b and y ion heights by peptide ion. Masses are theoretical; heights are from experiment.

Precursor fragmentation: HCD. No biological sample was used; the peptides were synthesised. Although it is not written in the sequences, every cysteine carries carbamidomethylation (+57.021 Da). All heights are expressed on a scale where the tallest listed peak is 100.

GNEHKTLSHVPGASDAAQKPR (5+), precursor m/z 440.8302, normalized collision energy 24
[172.0717,2] "b2"; [272.1717,7] "y2"; [300.1848,2] "y5^2+"; [335.5018,6] "b9^3+"; [335.7034,8] "y6^2+"; [366.5281,100] "y11^3+"; [368.5246,2] "b10^3+"; [393.2169,1] "y7^2+";
[399.5509,2] "y12^3+"; [400.2667,5] "y3"; [434.2196,2] "b8^2+"; [436.7329,9] "y8^2+"; [472.2514,5] "y9^2+"; [474.2479,2] "y14^3+"; [500.7621,21] "y10^2+"; [502.7491,72] "b9^2+";
[510.9147,3] "b15^3+"; [511.9426,1] "y15^3+"; [528.3253,5] "y4"; [549.2885,76] "y11^2+"; [552.2833,31] "b10^2+"; [566.2681,7] "b5"; [599.3624,3] "y5"; [629.3204,1] "b12^2+";
[664.8389,2] "b13^2+"; [670.3995,3] "y6"; [765.8684,2] "b15^2+"; [785.4265,2] "y7"; [872.4584,3] "y8"; [1000.5170,2] "y10"

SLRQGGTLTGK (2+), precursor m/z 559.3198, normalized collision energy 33
[147.1128,100] "y1"; [201.1234,17] "b2"; [204.1343,80] "y2"; [305.1819,58] "y3"; [350.6905,5] "b7^2+"; [357.2245,11] "b3"; [407.2325,4] "b8^2+"; [418.2660,6] "y4";
[457.7563,11] "b9^2+"; [459.2618,4] "y9^2+"; [485.2831,5] "b4"; [486.2671,5] "b10^2+"; [542.3045,9] "b5"; [599.3260,12] "b6"; [700.3737,57] "b7"; [761.4152,18] "y8";
[813.4577,58] "b8"; [914.5054,47] "b9"; [971.5269,34] "b10"

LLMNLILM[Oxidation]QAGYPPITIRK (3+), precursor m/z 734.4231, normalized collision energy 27
[147.1128,17] "y1"; [227.1754,49] "b2"; [358.2159,14] "b3"; [412.7713,51] "y7^2+"; [472.2588,16] "b4"; [585.3429,19] "b5"; [727.4825,21] "y6"; [752.4213,33] "y13^2+";
[808.9633,71] "y14^2+"; [824.5353,89] "y7"; [865.5053,33] "y15^2+"; [922.5268,55] "y16^2+"; [988.0470,100] "y17^2+"; [1044.5890,46] "y18^2+"; [1044.6200,46] "y9"

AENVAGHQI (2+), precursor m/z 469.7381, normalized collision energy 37
[132.1019,5] "y1"; [201.0870,100] "b2"; [260.1605,22] "y2"; [263.1426,1] "y5^2+"; [315.1299,44] "b3"; [397.2194,41] "y3"; [414.1983,4] "b4"; [434.2196,11] "y8^2+";
[454.2408,30] "y4"; [525.2780,55] "y5"; [624.3464,11] "y6"; [738.3893,13] "y7"

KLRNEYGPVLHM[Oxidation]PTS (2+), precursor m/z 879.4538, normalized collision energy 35
[207.0975,28] "y2"; [304.1503,100] "y3"; [398.2874,22] "b3"; [431.2325,16] "b7^2+"; [451.1857,16] "y4"; [479.7589,81] "b8^2+"; [512.3303,9] "b4"; [529.2931,98] "b9^2+";
[585.8351,41] "b10^2+"; [588.2446,6] "y5"; [641.3729,31] "b5"; [654.3646,60] "b11^2+"; [727.8823,9] "b12^2+"; [804.4363,17] "b6"; [861.4577,52] "b7"

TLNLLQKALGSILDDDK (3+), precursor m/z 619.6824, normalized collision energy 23
[147.1128,1] "y1"; [215.1390,23] "b2"; [262.1397,5] "y2"; [303.1425,1] "y5^2+"; [329.1819,9] "b3"; [359.6845,3] "y6^2+"; [377.1667,3] "y3"; [403.2005,3] "y7^2+";
[406.2554,5] "b7^2+"; [431.7113,3] "y8^2+"; [441.7740,19] "b8^2+"; [442.2660,12] "b4"; [488.2533,3] "y9^2+"; [492.1936,10] "y4"; [498.3160,9] "b9^2+"; [523.7719,1] "y10^2+";
[526.8268,3] "b10^2+"; [555.3501,4] "b5"; [570.3428,7] "b11^2+"; [587.8193,4] "y11^2+"; [605.2777,33] "y5"; [626.8848,2] "b12^2+"; [651.8486,10] "y12^2+"; [683.4086,5] "b6";
[683.4268,5] "b13^2+"; [708.3907,31] "y13^2+"; [718.3618,8] "y6"; [740.9403,1] "b14^2+"; [764.9327,17] "y14^2+"; [798.4538,1] "b15^2+"; [805.3938,10] "y7"; [811.5036,2] "b7";
[821.9542,100] "y15^2+"; [855.9673,1] "b16^2+"; [862.4153,44] "y8"; [878.4962,2] "y16^2+"; [882.5407,16] "b8"; [975.4993,7] "y9"; [995.6248,4] "b9"; [1046.5364,2] "y10";
[1052.6462,2] "b10"; [1139.6783,3] "b11"; [1174.6313,1] "y11"; [1252.7623,1] "b12"; [1302.6899,1] "y12"